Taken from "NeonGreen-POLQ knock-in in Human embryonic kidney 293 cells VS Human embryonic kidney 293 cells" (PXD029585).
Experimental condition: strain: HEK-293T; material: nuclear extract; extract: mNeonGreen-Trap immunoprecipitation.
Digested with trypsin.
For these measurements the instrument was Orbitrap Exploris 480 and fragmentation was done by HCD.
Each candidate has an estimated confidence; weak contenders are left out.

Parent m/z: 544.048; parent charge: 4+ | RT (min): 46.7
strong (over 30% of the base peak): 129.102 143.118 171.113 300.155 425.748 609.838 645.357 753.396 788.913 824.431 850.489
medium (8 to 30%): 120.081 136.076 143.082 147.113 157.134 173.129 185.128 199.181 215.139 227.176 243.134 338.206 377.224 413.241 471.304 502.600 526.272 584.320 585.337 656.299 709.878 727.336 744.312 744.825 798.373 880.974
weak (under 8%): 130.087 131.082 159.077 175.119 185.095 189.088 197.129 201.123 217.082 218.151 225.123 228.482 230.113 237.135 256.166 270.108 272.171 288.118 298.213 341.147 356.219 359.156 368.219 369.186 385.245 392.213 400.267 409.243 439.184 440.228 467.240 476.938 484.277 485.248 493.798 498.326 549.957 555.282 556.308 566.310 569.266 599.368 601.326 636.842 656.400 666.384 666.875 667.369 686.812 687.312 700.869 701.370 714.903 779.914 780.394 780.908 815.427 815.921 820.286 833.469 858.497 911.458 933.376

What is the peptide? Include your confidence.
GLELLAASEAPRDPPGQAKPR [0.99]

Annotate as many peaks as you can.
131.08: internal AS-CO
143.08: internal AA
143.12: a2
157.13: internal LA-CO
159.08: internal AS
171.11: b2
175.12: y1
185.13: internal LA
189.09: internal SE-CO
199.18: internal LL-CO
215.14: internal LE-CO
217.08: internal SE
225.12: internal LE-H2O
227.18: internal LL
230.11: internal AAS
243.13: internal LE
256.17: internal LAA
270.11: internal ASE-H2O
272.17: y2
288.12: internal ASE
298.21: internal LLA
300.16: b3
338.21: internal LEL-H2O
356.22: internal LEL
359.16: internal AASE
369.19: internal PRD
377.22: y7++
385.25: a4
400.27: y3
413.24: b4
425.75: y8++
440.23: internal APRD
471.30: y4
502.60: y14+++
526.27: y15+++
549.96: y16+++
599.37: y5
601.33: y11-NH3++
609.84: y11++
636.84: y12-NH3++
645.36: y12++
700.87: y13-H2O++
701.37: y13-NH3++
709.88: y13++
753.40: y14++
779.91: y15-H2O++
780.39: y15-NH3++
788.91: y15++
815.43: y16-H2O++
815.92: y16-NH3++
824.43: y16++
833.47: y8-NH3
850.49: y8
880.97: y17++

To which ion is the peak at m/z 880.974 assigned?
The signal at m/z 880.974 is annotated y17++: the last 17 residues (LAASEAPRDPPGQAKPR), charge 2+.

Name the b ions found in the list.
b2, b3 and b4.